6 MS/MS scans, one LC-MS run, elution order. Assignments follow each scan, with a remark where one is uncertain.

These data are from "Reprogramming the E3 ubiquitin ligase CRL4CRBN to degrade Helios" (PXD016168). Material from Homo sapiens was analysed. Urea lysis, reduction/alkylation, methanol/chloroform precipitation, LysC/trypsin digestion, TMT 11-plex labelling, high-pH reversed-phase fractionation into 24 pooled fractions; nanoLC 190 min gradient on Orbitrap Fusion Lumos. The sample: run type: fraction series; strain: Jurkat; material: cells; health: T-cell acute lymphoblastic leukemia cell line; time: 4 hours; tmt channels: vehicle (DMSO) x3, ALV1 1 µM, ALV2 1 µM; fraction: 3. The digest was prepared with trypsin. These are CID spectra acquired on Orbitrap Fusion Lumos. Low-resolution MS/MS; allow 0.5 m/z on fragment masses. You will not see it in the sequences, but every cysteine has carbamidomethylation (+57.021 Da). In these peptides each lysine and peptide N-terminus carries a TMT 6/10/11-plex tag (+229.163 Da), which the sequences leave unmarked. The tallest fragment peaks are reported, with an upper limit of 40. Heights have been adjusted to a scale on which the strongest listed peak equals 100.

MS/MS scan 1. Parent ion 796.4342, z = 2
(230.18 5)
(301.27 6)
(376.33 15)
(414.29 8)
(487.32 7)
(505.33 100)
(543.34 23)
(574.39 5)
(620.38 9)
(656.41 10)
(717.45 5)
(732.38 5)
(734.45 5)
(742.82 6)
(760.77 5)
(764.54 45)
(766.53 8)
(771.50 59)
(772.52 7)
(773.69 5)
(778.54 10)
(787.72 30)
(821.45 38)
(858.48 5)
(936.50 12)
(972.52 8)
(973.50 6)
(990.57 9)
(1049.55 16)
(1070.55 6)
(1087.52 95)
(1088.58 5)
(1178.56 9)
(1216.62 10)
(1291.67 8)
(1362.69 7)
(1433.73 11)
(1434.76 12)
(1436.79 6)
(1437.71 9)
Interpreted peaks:
376.33  y1
505.33  y2
620.38  y3
734.45  y4
821.45  y5
936.50  y6
1049.55  y7
1178.56  y8
1291.67  y9
301.27  b1
414.29  b2
543.34  b3
656.41  b4
771.50  b5
858.48  b6
972.52  b7
1087.52  b8
1216.62  b9
487.32  y2-H2O
717.45  y4-NH3
1070.55  b8-NH3
787.72  precursor-H2O 2+
772.52  b5 isotope
973.50  b7 isotope
1088.58  b8 isotope
Putative peptide: ALELDSNN[+0.9840]EK (prob. 0.99)

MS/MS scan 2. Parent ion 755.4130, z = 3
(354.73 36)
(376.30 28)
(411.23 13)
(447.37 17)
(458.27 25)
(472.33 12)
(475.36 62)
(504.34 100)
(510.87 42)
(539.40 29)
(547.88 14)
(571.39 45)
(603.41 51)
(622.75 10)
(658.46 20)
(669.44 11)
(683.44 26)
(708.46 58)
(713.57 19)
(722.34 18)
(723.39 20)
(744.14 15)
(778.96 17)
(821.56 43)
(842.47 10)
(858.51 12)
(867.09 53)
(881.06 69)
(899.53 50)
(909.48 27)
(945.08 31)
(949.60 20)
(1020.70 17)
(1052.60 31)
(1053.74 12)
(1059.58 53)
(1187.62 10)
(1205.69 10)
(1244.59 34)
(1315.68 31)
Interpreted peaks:
376.30  y1
447.37  y2
504.34  y3
842.47  y6
899.53  y7
1059.58  y8
1187.62  y9
1244.59  y10
622.75  y10 2+
1315.68  y11
658.46  y11 2+
722.34  y12 2+
778.96  y13 2+
472.33  b2
571.39  b3
708.46  b4
354.73  b4 2+
821.56  b5
411.23  b5 2+
949.60  b6
475.36  b6 2+
1020.70  b7
510.87  b7 2+
539.40  b8 2+
1205.69  b9
603.41  b9 2+
683.44  b10 2+
881.06  b14 2+
909.48  b15 2+
945.08  b16 2+
Putative peptide: EIVHIQAGQCGN[-17.0265]QIGAK (prob. 0.35); else EIVHLQAGQCGN[-17.0265]QIGAK (prob. 0.35)
The sequence fits with Ile and with Leu.

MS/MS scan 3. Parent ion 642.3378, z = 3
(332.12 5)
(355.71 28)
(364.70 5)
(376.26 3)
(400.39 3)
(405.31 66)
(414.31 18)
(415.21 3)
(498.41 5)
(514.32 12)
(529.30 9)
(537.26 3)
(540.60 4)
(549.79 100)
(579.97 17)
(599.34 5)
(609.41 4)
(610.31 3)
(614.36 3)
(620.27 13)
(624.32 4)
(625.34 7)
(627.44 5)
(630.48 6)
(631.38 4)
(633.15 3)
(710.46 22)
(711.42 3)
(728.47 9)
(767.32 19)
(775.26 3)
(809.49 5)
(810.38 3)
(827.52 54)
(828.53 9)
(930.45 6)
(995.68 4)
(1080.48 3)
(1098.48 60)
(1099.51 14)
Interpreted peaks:
620.27  y5
767.32  y6
930.45  y7
1098.48  y9
549.79  y9 2+
514.32  b3
627.44  b4
728.47  b5
827.52  b6
414.31  b6 2+
995.68  b8
498.41  b8 2+
579.97  b9 2+
1080.48  y9-H2O
609.41  b4-H2O
710.46  b5-H2O
809.49  b6-H2O
810.38  b6-H2O isotope
828.53  b6 isotope
1099.51  y9 isotope
Putative peptide: NAVITVPAYFN[+0.9840]DSQR (prob. 0.50); else NAVITVPAYFNDSQ[+0.9840]R (prob. 0.50)
Localization is not certain.

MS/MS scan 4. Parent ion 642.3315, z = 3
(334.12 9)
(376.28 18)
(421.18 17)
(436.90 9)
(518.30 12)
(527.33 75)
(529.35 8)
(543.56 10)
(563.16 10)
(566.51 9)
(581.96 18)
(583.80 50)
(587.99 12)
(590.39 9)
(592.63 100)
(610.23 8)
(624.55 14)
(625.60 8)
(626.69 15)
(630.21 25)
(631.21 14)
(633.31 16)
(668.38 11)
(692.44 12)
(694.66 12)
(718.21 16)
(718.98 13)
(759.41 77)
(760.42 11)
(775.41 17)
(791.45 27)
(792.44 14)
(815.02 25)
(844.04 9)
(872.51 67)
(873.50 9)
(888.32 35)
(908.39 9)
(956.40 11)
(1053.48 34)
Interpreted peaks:
376.28  y3
590.39  y5
421.18  y8 2+
956.40  y9
1053.48  y10
527.33  y10 2+
583.80  y11 2+
759.41  b5
668.38  b11 2+
775.41  b13 2+
844.04  b14 2+
872.51  b6 or b15 2+
760.42  b5 isotope
Putative peptide: IMGLDLPDGGHLTHGY (prob. 0.99)

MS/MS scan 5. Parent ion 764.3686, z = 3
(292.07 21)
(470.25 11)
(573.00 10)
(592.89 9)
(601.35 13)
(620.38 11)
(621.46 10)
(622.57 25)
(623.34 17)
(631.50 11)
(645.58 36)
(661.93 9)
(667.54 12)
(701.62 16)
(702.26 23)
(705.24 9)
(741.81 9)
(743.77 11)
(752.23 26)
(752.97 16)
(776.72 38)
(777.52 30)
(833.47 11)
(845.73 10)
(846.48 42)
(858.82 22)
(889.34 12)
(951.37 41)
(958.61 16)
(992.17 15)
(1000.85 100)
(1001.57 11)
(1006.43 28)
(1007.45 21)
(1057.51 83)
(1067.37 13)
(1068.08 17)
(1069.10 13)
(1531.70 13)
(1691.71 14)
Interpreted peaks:
292.07  y2
601.35  y5
889.34  y7
1006.43  b7
645.58  b10 2+
702.26  b11 2+
845.73  b13 2+
951.37  b15 2+
1000.85  b16 2+
1057.51  b17 2+
1007.45  b7 isotope
Putative peptide: YEPDSANPDALQCPIVLC (prob. 0.60)

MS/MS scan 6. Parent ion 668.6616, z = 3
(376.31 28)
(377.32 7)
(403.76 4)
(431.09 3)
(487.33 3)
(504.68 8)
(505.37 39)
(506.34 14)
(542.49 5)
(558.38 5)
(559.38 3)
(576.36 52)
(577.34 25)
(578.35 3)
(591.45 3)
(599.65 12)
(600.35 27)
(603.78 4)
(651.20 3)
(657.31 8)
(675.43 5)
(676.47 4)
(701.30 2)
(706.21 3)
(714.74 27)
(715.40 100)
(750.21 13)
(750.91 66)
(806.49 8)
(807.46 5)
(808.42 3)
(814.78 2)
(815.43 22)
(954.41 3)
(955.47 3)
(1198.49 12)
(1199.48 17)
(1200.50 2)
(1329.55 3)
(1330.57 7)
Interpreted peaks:
376.31  y1
505.37  y2
576.36  y3
675.43  y4
806.49  y5
403.76  y5 2+
377.32  b1
954.41  b6
542.49  b7 2+
1198.49  b8
1329.55  b9
714.74  b10 2+
750.21  b11 2+
487.33  y2-H2O
558.38  y3-H2O
599.65  y8 2+ or b8 2+
506.34  y2 isotope
577.34  y3 isotope
Putative peptide: FN[+0.9840]ADEFEDMVAEK (prob. 0.90)